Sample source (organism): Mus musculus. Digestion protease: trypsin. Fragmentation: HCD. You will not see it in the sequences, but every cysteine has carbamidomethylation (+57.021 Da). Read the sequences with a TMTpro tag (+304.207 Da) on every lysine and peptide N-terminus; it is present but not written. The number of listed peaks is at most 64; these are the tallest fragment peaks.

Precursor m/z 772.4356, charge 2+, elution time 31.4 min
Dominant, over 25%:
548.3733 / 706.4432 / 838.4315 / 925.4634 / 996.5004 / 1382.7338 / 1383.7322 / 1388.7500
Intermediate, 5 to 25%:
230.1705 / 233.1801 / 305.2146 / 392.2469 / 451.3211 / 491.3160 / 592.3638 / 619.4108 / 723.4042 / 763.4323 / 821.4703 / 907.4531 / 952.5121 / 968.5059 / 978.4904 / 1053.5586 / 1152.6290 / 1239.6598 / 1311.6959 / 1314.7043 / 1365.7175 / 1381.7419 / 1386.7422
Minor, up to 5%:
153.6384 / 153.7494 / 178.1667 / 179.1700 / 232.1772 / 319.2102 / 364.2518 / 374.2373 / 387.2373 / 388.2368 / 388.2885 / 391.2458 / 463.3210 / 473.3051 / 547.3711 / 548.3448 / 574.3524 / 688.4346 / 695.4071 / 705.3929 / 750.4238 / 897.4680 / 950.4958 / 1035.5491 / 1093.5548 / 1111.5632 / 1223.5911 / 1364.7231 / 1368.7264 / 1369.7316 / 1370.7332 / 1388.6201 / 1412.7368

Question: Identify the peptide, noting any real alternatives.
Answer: SVTMDSAPK
Estimated confidence: 0.99

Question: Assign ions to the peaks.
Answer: 305.2146 (intact tag); 364.2518 (a1); 392.2469 (b1); 451.3211 (y1); 463.3210 (a2); 473.3051 (b2-H2O); 491.3160 (b2); 548.3733 (y2); 574.3524 (b3-H2O); 592.3638 (b3); 619.4108 (y3); 688.4346 (y4-H2O); 695.4071 (a4); 705.3929 (b4-H2O); 706.4432 (y4); 723.4042 (b4); 763.4323 (precursor-H2O^2); 821.4703 (y5); 838.4315 (b5); 897.4680 (a6); 907.4531 (b6-H2O); 925.4634 (b6); 952.5121 (y6); 968.5059 (a7); 978.4904 (b7-H2O); 996.5004 (b7); 1035.5491 (y7-H2O); 1053.5586 (y7); 1093.5548 (b8); 1152.6290 (y8)

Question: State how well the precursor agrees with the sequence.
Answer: The error is -0.4 ppm relative to the theoretical m/z of 772.4359.

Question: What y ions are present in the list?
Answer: y1, y2, y3, y4, y5, y6, y7 and y8.

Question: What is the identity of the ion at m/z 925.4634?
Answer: Identity of m/z 925.4634: b6 - the first 6 residues (SVTMDS), charge 1+.